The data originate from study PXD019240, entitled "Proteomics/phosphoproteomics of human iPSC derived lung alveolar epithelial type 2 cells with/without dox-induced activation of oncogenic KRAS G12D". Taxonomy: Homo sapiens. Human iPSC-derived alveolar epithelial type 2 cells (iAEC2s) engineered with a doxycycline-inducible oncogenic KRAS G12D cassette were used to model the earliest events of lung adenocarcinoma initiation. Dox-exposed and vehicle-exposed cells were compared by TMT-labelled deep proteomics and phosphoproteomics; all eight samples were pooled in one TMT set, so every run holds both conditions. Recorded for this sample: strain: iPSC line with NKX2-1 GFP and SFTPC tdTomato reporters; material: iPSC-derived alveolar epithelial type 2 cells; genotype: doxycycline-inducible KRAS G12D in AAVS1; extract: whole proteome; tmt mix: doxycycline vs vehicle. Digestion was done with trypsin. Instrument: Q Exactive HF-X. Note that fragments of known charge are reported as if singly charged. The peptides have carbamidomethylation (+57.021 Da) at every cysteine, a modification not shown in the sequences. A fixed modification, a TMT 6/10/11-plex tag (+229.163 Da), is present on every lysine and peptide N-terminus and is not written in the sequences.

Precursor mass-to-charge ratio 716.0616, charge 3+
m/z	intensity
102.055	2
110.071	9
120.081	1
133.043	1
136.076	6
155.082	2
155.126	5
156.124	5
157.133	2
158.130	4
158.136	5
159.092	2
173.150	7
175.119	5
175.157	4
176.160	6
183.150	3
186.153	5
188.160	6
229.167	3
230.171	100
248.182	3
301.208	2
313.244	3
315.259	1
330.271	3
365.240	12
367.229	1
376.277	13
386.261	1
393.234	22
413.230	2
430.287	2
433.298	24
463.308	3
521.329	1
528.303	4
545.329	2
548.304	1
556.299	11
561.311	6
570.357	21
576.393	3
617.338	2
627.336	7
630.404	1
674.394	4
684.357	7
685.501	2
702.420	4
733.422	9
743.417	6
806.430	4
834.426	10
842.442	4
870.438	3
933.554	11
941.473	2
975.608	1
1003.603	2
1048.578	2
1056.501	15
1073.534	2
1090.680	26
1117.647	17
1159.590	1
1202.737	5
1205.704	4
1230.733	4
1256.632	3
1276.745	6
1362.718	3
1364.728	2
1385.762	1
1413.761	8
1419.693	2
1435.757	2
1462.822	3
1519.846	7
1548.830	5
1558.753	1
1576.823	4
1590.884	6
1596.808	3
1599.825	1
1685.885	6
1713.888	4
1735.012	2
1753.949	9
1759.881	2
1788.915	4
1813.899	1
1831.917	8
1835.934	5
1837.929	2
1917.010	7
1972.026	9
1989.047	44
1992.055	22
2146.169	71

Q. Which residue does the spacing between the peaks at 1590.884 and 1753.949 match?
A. The interval measures 163.065 and matches tyrosine (Y), residue mass 163.063.

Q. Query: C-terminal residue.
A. Lysine (K)

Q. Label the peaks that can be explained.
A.
- imm H, 110.071
- imm Y, 136.076
- imm W, 159.092
- cleaved tag, 230.171
- a1, 365.240
- y1, 376.277
- b1, 393.234
- y2, 433.298
- a2, 528.303
- b2, 556.299
- y3, 570.357
- b3, 627.336
- b4, 684.357
- y4, 733.422
- a5, 842.442
- b5, 870.438
- b6, 941.473
- b7, 1056.501
- y5, 1090.680
- y6, 1205.704
- y7, 1276.745
- a8, 1385.762
- b8, 1413.761
- y8, 1462.822
- y9, 1519.846
- a9, 1548.830
- b9, 1576.823
- y10, 1590.884
- a10, 1685.885
- b10, 1713.888
- y11, 1753.949
- precursor, 2146.169

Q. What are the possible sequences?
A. YYAGWADKYHGK
How sure: 99%

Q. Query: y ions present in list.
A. y1, y2, y3, y4, y5, y6, y7, y8, y9, y10 and y11.

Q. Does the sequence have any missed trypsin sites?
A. Missed after K8; count 1.